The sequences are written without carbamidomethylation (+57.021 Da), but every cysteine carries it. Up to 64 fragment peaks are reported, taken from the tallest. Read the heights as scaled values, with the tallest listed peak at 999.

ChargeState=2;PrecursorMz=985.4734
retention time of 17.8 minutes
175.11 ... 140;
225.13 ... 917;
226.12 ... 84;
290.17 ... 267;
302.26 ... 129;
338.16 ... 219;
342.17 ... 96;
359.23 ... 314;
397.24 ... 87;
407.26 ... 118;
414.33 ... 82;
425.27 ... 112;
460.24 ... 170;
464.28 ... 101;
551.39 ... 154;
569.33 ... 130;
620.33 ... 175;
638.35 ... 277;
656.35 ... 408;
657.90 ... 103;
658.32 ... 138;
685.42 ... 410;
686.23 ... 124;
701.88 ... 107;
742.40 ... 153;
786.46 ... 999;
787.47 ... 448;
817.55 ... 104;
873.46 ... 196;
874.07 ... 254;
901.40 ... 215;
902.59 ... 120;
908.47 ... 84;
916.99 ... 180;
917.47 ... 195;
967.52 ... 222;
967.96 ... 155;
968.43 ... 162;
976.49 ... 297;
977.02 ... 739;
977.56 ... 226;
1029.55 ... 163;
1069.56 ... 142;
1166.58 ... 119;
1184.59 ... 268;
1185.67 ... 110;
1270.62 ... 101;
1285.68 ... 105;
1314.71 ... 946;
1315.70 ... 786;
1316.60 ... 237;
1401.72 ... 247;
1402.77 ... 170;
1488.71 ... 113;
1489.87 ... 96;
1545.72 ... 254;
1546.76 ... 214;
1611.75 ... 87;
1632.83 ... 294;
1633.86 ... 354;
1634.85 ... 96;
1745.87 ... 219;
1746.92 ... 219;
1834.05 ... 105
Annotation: 175.11 y1; 359.23 y3; 460.24 y4; 685.42 y6; 786.46 y7; 901.40 y8; 1029.55 y9; 1314.71 y12; 658.32 y12++; 1401.72 y13; 1488.71 y14; 1545.72 y15; 1632.83 y16; 1745.87 y17; 873.46 y17++; 916.99 y18++; 225.13 b2; 338.16 b3; 425.27 b4; 569.33 b6; 656.35 b7; 1069.56 b11; 1184.59 b12; 1285.68 b13; 1611.75 b16; 342.17 y3-NH3; 407.26 b4-H2O; 464.28 b5-H2O; 551.39 b6-H2O; 638.35 b7-H2O; 1166.58 b12-H2O; 397.24 a4; 976.49 precursor-H2O++; 686.23 y6 13C; 787.47 y7 13C; 902.59 y8 13C; 1185.67 b12 13C; 1315.70 y12 13C; 1402.77 y13 13C; 1489.87 y14 13C; 1546.76 y15 13C; 1633.86 y16 13C; 1746.92 y17 13C
Sequence: HSLSGSSPGMKDTPQTPSR, 0.99
Chemical formula: C80H132N26O30S; Monoisotopic mass: 1968.9323 Da; Error: -0.0 ppm; Cleavages seen: 14 of 18; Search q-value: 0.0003

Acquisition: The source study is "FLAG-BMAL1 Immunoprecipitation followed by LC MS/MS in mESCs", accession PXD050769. The sample was obtained from Mus musculus. Conditions of this sample: strain: embryonic stem cells; material: nuclear extract; genotype: FLAG-BMAL1 expressing; treatment: anti-FLAG immunoprecipitation; extract: anti-FLAG pull-down, on-bead tryptic digest. Digestion protease: trypsin. Mass spectrometer LTQ Orbitrap, fragmentation HCD. Low-resolution MS/MS; allow 0.5 m/z on fragment masses.